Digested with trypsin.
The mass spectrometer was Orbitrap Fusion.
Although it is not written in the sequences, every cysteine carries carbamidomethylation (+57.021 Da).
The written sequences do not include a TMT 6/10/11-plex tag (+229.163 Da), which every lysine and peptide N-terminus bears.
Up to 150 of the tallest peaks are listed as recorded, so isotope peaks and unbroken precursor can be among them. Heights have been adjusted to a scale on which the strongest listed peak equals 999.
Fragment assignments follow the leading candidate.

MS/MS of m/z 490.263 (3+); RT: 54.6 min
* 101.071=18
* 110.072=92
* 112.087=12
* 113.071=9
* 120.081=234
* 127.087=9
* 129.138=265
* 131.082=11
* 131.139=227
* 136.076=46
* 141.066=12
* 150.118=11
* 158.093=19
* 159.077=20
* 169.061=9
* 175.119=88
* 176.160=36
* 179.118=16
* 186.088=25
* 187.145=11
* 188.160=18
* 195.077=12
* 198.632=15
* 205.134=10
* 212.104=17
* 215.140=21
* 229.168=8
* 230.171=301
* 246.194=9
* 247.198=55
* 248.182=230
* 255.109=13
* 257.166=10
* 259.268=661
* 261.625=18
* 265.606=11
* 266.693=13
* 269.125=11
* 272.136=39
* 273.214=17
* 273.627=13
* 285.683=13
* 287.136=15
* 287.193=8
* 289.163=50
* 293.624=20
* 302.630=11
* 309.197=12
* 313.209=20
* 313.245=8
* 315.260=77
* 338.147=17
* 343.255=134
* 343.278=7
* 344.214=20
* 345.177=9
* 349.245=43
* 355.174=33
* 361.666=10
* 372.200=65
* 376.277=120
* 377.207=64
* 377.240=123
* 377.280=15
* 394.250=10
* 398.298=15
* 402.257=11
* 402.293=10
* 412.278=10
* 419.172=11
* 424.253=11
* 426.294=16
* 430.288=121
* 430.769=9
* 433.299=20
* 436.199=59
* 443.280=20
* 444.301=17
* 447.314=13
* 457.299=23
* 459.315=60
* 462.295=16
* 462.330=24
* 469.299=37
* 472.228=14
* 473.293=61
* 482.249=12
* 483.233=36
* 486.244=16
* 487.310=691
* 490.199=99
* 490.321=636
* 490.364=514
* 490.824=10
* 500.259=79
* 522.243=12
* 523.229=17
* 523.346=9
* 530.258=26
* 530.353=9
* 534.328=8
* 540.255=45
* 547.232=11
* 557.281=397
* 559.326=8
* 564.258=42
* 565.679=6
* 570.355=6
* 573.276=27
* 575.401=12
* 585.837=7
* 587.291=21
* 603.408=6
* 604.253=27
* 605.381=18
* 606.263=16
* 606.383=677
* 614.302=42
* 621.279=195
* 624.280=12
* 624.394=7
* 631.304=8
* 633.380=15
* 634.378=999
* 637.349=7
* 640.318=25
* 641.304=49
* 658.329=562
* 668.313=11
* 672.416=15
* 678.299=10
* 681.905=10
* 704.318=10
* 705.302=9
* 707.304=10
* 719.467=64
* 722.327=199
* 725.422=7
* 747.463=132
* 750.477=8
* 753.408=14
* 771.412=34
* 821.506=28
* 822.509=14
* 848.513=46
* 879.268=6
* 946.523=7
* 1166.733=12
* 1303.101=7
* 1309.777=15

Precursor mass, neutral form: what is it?
1467.767 Da, the result of (m/z minus 1.00728) times 3.

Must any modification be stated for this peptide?
Yes (oxidation on M9).

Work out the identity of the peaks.
175.119: y1 +R, 289.163: y2 +N, 436.199: y3 +M(+15.99), 564.258: y4 +Q, 621.279: y5 +G, 722.327: y6 +T, 361.666: y6^2, 343.255: b1 +I, 430.288: b2 +S, 487.310: b3 +G, 634.378: b4 +F, 747.463: b5 +I, 848.513: b6 +T, 158.093: y1-NH3, 272.136: y2-NH3, 372.200: y3-CH4SO, 419.172: y3-NH3, 500.259: y4-CH4SO, 547.232: y4-NH3, 557.281: y5-CH4SO, 604.253: y5-NH3, 302.630: y5-NH3^2, 658.329: y6-CH4SO, 704.318: y6-H2O, 705.302: y6-NH3, 771.412: y7-CH4SO, 483.233: y8-NH3^2, 412.278: b2-H2O, 469.299: b3-H2O, 315.260: a1, 402.293: a2, 459.315: a3, 606.383: a4, 719.467: a5, 131.082: internal TG-CO, 141.066: internal TG-H2O, 159.077: internal TG, 186.088: internal GQ, 187.145: internal IT-CO, 215.140: internal IT, 269.125: internal TGQ-H2O, 287.136: internal TGQ, 101.071: immonium Q, 112.087: immonium R-NH3, 120.081: immonium F, 230.171: cleaved tag, 129.138: reporter ion, 131.139: reporter ion

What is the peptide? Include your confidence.
* ISGFITGQM(+15.99)NR (99%)

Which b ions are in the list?
b1, b2, b3, b4, b5 and b6.

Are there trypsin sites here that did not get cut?
It has none.